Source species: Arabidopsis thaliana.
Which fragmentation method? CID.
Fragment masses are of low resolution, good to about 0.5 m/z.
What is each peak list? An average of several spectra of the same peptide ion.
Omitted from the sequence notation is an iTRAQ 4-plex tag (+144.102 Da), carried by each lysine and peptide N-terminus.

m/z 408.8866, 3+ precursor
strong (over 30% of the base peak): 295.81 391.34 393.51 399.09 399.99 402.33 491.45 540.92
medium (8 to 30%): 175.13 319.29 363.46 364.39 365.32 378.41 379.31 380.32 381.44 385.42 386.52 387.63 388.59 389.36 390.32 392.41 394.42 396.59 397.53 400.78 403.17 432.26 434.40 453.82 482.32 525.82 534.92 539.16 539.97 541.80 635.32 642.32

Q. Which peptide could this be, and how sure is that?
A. VIYDRDSGR
Match confidence: 0.98

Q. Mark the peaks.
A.
175.13 y1
319.29 y3
434.40 y4
295.81 y5^2
491.45 y8^2
635.32 b4
396.59 b5^2
453.82 b6^2
525.82 b8^2

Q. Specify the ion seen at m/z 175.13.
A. m/z 175.13 corresponds to y1, i.e. the last residue (R), charge 1+.

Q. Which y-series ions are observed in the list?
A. y1, y3, y4, y5 and y8.

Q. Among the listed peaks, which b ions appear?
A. b4, b5, b6 and b8.

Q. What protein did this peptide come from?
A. 29 kDa ribonucleoprotein, chloroplastic (CP29A, Q43349), residues 288 to 296; it is shared, with other genes numbering 1.